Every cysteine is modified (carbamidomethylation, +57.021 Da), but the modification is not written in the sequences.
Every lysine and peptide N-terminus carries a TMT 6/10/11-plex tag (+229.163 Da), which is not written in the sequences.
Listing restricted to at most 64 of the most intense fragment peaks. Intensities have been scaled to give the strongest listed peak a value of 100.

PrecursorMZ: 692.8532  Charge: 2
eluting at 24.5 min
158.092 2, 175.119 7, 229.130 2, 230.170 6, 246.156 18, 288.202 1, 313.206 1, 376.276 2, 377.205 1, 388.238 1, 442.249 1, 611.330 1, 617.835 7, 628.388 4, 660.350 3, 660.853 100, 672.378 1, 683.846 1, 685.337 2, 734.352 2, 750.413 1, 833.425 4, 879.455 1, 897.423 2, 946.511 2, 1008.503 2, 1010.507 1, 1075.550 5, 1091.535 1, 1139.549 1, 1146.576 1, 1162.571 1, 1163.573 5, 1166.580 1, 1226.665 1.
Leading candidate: M[Oxidation]EEYVLEAR
Probability: 99%
Elemental formula: C57[13C]4H98N13[15N]O20S; Monoisotopic mass: 1383.6907 Da; Intensity explained: 82%; Bonds covered: 7 of 8; Neutral mass: 1383.692 Da; Stretches of unproven order: Y4-V5
What each peak is: 158.092 y1-NH3; 175.119 y1; 229.130 y2-NH3; 230.170 intact tag; 246.156 y2; 377.205 b1; 442.249 b2-CH4SO; 660.853 prec-CH4SO^2+; 683.846 prec-H2O^2+; 734.352 b4-CH4SO; 750.413 y6; 833.425 b5-CH4SO; 879.455 y7; 897.423 b5; 946.511 b6-CH4SO; 1008.503 y8; 1010.507 b6; 1075.550 b7-CH4SO; 1139.549 b7

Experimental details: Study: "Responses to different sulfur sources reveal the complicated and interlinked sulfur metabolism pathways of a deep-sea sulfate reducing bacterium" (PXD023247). Species sampled: Oceanidesulfovibrio marinus. The sample: run type: fraction series; strain: CS1; material: cells. The protein sample was treated with trypsin for digestion. For these measurements the instrument was Q Exactive Plus and fragmentation was done by HCD.